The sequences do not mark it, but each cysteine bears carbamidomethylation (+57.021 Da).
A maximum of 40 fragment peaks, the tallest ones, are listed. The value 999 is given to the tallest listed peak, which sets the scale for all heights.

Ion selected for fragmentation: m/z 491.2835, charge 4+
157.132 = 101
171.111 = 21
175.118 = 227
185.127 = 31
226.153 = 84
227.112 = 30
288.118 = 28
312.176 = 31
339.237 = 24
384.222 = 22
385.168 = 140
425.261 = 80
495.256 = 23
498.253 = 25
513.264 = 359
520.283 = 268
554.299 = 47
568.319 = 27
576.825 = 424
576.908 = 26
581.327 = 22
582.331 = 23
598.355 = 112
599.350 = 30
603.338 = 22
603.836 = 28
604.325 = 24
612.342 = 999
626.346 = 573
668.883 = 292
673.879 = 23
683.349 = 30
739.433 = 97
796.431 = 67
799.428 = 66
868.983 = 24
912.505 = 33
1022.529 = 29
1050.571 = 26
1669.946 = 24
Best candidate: KPTGEILAISRIEEIHR
Probability correct: 0.99
PTMs: none
Precursor mass error: -0.5 ppm
Share of listed intensity explained: 91%
Bonds covered: 13 of 16
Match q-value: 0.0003
Explained peaks: y10 2+ 612.342, b6 626.346, y9 2+ 576.825, b5 513.264, y11 2+ 668.883, y8 2+ 520.283, y1 175.118, int PTGE 385.168, a6 598.355, int LA-CO 157.132, b7 739.433, b2 226.153, y3 425.261, y6 796.431, y4 554.299, int LA 185.127, y2 312.176, y5 683.349, y8-NH3 1022.529, int TGE 288.118, y10-NH3 2+ 603.836, int PTGEI 498.253, y15 2+ 868.983, b5-H2O 495.256, b4 384.222, y10-H2O 2+ 603.338

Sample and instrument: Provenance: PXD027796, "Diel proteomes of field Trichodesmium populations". Digest: trypsin. The instrument used was Q Exactive HF.